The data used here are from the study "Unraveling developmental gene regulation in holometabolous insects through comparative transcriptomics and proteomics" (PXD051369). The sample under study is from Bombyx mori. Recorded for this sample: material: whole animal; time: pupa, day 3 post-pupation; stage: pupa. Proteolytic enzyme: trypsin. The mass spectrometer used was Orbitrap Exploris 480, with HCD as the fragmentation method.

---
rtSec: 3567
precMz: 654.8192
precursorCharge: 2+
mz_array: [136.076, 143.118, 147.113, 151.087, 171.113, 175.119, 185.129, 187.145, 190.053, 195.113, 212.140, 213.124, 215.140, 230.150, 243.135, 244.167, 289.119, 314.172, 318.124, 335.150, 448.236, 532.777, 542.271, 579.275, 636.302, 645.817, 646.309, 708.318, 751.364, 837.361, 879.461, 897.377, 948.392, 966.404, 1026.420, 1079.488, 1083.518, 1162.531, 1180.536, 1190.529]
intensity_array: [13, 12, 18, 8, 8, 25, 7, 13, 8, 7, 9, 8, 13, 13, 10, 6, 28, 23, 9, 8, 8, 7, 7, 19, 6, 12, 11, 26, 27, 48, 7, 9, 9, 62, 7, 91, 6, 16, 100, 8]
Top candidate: KTLEEEMLC[Carbamidomethyl]R
ID confidence: 0.99
Modifications: carbamidomethylation on C9; Elemental formula: C53H93N15O19S2; Monoisotopic mass: 1307.6214 Da; Precursor mass error: +1.9 ppm; Bonds covered: 9 of 9; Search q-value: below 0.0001; From protein: Lamin Dm0 (101743323, A0A8R1WPW6); Position in protein: 210-219; Order not shown by the fragments: none
Matched peaks:
- y1, 175.119
- int TL-28, 187.145
- b2-18, 212.140
- b2-17, 213.124
- int TL, 215.140
- b2, 230.150
- int LE, 243.135
- y2-17, 318.124
- y2, 335.150
- y3, 448.236
- y4, 579.275
- parent-18^2, 645.817
- parent-17^2, 646.309
- y5, 708.318
- y6, 837.361
- y7-18, 948.392
- y7, 966.404
- y8, 1079.488
- y9-18, 1162.531
- y9, 1180.536